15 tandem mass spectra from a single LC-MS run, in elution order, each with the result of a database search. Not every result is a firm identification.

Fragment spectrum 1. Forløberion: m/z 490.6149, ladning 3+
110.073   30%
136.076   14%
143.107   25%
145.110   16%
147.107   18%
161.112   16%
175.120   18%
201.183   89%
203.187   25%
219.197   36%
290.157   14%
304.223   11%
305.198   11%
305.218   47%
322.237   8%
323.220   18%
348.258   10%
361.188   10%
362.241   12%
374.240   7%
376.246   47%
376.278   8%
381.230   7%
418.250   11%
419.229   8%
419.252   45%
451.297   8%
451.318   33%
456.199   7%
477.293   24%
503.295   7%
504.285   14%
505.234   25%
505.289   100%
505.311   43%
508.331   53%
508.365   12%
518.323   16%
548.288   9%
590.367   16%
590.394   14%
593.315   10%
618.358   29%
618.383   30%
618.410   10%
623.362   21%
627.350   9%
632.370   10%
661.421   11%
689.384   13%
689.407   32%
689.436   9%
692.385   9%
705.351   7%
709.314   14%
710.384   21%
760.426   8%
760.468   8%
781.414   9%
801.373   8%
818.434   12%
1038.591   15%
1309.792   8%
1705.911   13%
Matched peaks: y1 +K(+304.21) at 451.318, y2 +G at 508.331, y3 +D at 623.362, b1 +(+304.21)-A at 376.246, b2 +E at 505.289, b4 +LA at 689.407, y4-H2O at 692.385, a2 at 477.293
Candidate sequences: {"(+304.21)-AELAASDGK(+304.21)": "secure"}
Mods: an iTRAQ 8-plex tag on the N-terminus and an iTRAQ 8-plex tag on K9
Intensity explained: 25%
Precursor neutral mass: 1468.823 Da

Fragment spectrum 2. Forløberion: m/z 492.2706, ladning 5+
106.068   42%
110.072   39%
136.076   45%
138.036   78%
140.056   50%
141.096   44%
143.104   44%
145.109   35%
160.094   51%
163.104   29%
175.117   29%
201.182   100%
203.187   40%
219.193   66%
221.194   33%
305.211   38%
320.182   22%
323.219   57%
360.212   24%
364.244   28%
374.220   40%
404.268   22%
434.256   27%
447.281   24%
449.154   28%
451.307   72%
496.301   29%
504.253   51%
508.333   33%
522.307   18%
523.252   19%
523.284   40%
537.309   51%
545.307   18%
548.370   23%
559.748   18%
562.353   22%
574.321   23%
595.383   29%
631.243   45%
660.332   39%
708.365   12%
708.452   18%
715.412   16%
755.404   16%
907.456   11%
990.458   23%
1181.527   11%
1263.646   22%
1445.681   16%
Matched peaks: nothing assigned
Candidate sequences: not identified
Precursor neutral mass: 2456.317 Da

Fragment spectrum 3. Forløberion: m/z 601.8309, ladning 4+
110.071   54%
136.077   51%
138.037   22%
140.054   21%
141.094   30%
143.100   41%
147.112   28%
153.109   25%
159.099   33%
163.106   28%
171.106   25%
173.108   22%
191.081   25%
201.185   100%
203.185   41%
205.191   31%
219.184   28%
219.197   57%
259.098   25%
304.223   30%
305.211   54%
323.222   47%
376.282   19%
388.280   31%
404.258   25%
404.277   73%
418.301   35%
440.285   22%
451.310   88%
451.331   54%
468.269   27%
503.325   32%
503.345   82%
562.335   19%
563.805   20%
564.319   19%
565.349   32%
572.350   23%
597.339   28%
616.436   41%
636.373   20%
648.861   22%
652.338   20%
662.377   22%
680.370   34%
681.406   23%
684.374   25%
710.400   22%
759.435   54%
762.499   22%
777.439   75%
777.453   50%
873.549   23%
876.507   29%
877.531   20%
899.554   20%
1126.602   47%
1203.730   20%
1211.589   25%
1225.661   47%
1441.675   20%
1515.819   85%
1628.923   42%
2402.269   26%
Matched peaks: y1 +K(+304.21) at 451.310, b1 +(+304.21)-Y at 468.269, b3 +EI at 710.400, b5++ +K(+304.21)E at 636.373, b7 +ED at 1515.819, b8 +L at 1628.923, y3-NH3 at 662.377, y4-NH3 at 759.435, a1 at 440.285, parent-H2O++++ at 597.339, imm Y at 136.077, tag ion at 305.211
Candidate sequences: {"(+304.21)-YEIK(+304.21)EEDLPNNK(+304.21)": "uncertain"}
Precursor neutral mass: 2403.294 Da

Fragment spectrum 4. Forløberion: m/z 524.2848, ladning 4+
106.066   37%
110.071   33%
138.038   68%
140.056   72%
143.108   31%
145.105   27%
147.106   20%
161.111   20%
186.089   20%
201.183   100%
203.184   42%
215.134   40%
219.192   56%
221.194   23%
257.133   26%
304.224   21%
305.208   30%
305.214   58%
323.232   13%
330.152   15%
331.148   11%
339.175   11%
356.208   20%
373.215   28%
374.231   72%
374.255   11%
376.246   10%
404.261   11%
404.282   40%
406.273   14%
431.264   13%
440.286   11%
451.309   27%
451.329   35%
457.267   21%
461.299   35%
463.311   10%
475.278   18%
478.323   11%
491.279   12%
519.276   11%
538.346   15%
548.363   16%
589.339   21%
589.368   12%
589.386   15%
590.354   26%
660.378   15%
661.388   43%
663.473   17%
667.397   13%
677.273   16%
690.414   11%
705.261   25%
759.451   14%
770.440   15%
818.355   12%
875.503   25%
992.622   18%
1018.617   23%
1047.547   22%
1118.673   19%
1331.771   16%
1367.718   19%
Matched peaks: nothing assigned
Candidate sequences: no confident match
Precursor neutral mass: 2093.110 Da

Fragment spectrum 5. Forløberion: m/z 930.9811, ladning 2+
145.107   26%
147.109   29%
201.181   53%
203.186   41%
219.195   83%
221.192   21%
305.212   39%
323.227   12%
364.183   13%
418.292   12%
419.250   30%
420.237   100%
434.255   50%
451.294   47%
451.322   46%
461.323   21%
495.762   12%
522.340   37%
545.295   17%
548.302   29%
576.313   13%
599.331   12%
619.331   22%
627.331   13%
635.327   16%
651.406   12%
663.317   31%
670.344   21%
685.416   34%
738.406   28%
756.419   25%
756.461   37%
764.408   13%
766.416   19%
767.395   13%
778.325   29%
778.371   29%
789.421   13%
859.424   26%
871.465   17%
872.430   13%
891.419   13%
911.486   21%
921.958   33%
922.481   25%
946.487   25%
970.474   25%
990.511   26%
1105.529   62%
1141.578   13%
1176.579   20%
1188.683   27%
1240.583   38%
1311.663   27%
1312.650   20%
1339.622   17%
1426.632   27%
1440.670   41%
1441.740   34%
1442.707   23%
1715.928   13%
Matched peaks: y1 +K(+304.21) at 451.322, y3 +SF at 685.416, y4 +A at 756.461, y10 at 1442.707, b1 +(+304.21)-N at 419.250, b4 +NFS at 767.395, b7 +SHN at 1105.529, b8 +A at 1176.579, y6-NH3++ at 495.762, y9-NH3 at 1311.663, parent-NH3++ at 922.481, tag ion at 305.212
Candidate sequences: {"(+304.21)-NNFSSHNASFK(+304.21)": "uncertain"}
Precursor neutral mass: 1859.948 Da

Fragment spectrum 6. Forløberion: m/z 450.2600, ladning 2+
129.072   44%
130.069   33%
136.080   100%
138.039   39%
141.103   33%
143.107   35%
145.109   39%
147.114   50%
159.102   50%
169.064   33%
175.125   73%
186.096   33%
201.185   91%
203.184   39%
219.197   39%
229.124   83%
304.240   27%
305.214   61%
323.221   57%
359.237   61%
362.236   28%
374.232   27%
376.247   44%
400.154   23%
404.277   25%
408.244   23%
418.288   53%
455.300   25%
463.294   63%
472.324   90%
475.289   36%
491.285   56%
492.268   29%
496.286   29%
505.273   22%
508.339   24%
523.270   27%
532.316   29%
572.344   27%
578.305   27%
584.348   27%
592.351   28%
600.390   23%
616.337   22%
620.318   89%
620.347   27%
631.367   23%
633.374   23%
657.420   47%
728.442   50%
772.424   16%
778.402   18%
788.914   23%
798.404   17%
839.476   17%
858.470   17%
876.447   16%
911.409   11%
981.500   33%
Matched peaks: nothing assigned
Candidate sequences: unidentified
Precursor neutral mass: 898.505 Da

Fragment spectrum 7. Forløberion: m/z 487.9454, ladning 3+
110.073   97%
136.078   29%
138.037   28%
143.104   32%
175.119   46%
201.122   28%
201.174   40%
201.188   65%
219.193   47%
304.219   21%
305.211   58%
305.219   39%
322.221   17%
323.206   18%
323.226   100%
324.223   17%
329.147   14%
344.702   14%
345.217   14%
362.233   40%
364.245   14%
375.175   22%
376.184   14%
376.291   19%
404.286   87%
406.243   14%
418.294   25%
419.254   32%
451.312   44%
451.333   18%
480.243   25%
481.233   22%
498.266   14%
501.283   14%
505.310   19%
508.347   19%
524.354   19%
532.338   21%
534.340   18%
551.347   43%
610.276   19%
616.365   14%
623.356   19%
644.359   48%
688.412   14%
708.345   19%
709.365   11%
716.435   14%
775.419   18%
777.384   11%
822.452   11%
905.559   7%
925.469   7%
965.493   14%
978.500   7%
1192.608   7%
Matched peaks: nothing assigned
Candidate sequences: unknown
Precursor neutral mass: 1460.814 Da

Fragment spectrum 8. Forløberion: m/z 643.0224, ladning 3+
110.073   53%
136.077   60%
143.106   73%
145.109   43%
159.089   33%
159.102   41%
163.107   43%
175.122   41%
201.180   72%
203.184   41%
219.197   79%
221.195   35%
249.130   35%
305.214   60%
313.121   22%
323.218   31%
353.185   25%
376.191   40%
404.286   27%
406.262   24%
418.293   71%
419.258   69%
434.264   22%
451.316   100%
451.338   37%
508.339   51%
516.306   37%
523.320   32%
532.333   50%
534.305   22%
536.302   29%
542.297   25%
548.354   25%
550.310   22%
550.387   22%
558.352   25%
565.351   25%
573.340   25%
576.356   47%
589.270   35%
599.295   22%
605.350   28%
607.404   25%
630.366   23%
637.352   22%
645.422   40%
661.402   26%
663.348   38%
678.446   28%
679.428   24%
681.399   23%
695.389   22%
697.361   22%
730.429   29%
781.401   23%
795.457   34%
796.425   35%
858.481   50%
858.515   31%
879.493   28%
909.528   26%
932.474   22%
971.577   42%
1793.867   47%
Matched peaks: y1 +K(+304.21) at 451.316, y2 +V at 550.387, y3 +G at 607.404, b1 +(+304.21)-N at 419.258, b2 +I at 532.333, b3 +L at 645.422, parent-NH3+++ at 637.352, imm Y at 136.077, tag ion at 305.214
Candidate sequences: {"(+304.21)-NILGDGDPAYGVK(+304.21)": "favoured"}
Precursor neutral mass: 1926.045 Da

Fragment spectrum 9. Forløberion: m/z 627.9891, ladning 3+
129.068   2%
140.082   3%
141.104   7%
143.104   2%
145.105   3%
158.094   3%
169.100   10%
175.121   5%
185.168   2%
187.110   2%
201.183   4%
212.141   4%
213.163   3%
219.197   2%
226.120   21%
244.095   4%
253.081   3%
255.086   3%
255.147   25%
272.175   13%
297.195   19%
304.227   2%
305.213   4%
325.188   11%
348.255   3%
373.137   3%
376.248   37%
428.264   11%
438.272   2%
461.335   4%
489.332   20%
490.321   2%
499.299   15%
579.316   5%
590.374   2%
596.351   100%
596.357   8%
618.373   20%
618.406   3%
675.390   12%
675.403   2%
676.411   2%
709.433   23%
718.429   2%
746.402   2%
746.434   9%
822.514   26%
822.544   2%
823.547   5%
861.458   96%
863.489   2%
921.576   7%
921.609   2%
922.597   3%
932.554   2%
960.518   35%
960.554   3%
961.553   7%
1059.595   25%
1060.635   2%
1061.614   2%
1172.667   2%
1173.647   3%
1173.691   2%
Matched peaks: nothing assigned
Candidate sequences: unidentified
Precursor neutral mass: 1880.945 Da
Some peaks fit a peptide that may have been co-isolated: (+304.21)-ALEGADVVIIPAGVPR, charge 3, m/z 627.70; its peaks: y4 at 428.264, b2 at 489.332, y5 at 499.299, y6 at 596.351, b3 at 618.373, y7 at 709.433, b5 at 746.434, y8 at 822.514, b6 at 861.458, b8 at 1059.595

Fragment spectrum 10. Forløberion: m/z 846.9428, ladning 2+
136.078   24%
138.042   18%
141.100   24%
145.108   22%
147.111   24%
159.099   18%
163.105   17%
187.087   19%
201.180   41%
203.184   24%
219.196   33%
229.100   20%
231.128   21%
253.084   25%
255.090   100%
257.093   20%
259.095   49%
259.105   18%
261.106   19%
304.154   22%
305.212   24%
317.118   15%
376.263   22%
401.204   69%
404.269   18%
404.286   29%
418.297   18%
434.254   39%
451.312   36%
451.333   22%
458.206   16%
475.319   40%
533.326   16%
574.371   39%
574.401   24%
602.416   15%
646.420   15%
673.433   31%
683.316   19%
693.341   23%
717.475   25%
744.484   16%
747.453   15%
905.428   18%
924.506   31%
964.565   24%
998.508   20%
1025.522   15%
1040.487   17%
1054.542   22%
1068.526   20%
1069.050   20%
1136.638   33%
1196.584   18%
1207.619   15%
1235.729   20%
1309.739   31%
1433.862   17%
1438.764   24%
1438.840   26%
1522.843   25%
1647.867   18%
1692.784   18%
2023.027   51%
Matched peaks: nothing assigned
Candidate sequences: not identified
Precursor neutral mass: 1691.871 Da

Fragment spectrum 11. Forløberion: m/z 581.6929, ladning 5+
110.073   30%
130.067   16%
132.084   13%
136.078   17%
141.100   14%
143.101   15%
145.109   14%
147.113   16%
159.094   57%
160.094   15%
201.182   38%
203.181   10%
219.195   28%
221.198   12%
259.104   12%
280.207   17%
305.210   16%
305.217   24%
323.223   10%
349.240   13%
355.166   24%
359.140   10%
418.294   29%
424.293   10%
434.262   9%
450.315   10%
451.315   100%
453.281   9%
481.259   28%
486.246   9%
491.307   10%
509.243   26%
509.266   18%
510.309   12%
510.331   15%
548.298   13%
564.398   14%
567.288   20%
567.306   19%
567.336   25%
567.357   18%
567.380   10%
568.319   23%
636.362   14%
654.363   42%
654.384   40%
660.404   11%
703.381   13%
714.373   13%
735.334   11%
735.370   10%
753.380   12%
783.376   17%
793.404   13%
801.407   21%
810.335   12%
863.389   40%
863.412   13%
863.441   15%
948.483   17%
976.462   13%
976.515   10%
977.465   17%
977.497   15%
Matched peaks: nothing assigned
Candidate sequences: no confident match
Precursor neutral mass: 2903.428 Da

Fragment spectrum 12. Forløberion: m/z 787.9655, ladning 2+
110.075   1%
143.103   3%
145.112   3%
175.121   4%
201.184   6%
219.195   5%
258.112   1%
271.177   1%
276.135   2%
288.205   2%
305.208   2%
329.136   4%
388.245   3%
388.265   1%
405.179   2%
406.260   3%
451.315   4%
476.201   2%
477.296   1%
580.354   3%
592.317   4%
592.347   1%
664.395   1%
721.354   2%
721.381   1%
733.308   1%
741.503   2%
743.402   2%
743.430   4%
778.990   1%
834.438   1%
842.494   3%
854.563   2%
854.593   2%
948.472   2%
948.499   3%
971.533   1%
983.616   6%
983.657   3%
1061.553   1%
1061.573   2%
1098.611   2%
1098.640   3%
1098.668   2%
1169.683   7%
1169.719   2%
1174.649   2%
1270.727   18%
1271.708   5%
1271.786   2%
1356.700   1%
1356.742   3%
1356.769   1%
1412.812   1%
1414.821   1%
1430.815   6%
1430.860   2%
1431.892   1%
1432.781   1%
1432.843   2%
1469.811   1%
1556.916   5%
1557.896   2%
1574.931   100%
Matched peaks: y1 +R at 175.121, y2 +L at 288.205, y6 at 842.494, b7 at 1174.649, y2-NH3 at 271.177, parent at 1574.931
Candidate sequences: {"(+304.21)-ISLDFFFILR": "uncertain"}
Precursor neutral mass: 1573.916 Da

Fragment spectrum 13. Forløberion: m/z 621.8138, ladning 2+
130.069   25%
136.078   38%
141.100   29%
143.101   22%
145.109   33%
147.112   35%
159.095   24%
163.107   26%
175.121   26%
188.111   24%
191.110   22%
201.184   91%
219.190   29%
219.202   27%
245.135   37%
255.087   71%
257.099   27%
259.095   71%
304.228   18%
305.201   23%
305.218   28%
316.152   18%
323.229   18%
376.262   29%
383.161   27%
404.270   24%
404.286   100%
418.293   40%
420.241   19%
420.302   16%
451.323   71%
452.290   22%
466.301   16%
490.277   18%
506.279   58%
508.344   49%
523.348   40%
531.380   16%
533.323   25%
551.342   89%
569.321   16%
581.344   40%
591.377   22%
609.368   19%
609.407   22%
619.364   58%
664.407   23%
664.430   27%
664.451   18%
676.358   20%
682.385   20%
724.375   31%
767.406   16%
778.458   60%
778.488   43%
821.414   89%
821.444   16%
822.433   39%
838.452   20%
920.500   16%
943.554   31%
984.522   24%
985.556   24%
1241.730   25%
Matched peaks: nothing assigned
Candidate sequences: no peptide assigned
Precursor neutral mass: 1241.613 Da

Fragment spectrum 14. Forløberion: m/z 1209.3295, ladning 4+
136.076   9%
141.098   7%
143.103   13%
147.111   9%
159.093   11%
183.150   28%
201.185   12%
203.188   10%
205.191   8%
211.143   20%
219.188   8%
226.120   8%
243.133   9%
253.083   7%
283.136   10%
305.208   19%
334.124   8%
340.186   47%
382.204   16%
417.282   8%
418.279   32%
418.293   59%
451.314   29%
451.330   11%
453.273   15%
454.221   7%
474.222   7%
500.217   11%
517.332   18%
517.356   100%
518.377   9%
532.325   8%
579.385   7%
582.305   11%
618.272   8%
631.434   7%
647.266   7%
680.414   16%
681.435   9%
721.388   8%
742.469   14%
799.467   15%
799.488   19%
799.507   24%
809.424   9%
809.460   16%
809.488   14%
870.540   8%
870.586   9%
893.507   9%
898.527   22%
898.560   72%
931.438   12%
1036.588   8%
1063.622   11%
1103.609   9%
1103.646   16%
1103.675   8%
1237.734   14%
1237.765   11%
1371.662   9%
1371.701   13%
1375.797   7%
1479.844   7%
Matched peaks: y1 +K(+304.21) at 451.314, y2 +Q at 579.385, y3 +T at 680.414, y4 +E at 809.460, y6 +NI at 1036.588, y9 +YGD at 1371.701, b1 +(+304.21)-I at 418.293, b2 +V at 517.356, b4 +PQ at 742.469, b5 +G at 799.507, b6 +V at 898.560, b9 +PLE at 1237.734, b11 +IE at 1479.844, y5-NH3++ at 453.273, int PL at 211.143, int LE at 243.133, int PQG at 283.136, int PLE at 340.186, int VPQG at 382.204, int PLEC(+57.02) at 500.217, int PLEIE at 582.305, imm Y at 136.076, imm W at 159.093, tag ion at 305.208
Candidate sequences: {"(+304.21)-IVPQGVPLEIEFSDENPLEC(+57.02)ASSSQWM(+15.99)VYGDNIETQK(+304.21)": "probable"}
Mods: an iTRAQ 8-plex tag on the N-terminus, carbamidomethylation on C20, oxidation on M27 and an iTRAQ 8-plex tag on K37
Intensity explained: 56%
Protein match: Uncharacterized protein (Ahy_B05g074259, A0A444YYC7)
Protein's organism: Arachis hypogaea
Precursor neutral mass: 4833.289 Da

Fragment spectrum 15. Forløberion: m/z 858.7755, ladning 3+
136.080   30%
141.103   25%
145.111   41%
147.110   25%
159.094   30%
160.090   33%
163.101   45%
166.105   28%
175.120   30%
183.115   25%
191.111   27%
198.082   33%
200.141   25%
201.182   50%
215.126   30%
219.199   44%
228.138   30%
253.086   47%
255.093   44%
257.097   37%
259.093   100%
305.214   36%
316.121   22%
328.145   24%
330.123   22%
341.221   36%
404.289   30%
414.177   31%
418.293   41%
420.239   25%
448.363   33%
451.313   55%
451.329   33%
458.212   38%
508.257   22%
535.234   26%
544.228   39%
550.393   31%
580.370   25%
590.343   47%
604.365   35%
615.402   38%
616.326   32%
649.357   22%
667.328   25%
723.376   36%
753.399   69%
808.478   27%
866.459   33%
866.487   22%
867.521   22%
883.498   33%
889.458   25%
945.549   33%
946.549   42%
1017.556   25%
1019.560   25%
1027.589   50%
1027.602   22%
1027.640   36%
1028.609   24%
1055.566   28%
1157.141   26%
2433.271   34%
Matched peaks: y1 +K(+304.21) at 451.313, y2 +E at 580.370, y4 +LD at 808.478, b1 +(+304.21)-L at 418.293, imm W at 159.094, tag ion at 305.214
Candidate sequences: {"(+304.21)-LSWTHHVDGVQDSLDEK(+304.21)": "outside chance", "(+304.21)-LADC(+57.02)AIGFGK(+304.21)DAMGGRNGR": "outside chance"}
Precursor neutral mass: 2573.305 Da

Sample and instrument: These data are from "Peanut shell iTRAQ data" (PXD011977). Sample: Arachis hypogaea. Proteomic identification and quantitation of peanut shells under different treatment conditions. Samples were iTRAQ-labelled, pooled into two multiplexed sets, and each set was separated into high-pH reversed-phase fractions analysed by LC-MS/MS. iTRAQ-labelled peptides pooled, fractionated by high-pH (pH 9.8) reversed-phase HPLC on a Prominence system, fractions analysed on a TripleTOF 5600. Sample details: run type: fraction series; material: shell; extract: high-pH reversed-phase peptide fraction; itraq channels: mixed treatment conditions. The digest was prepared with trypsin. MS instrument: TripleTOF 5600.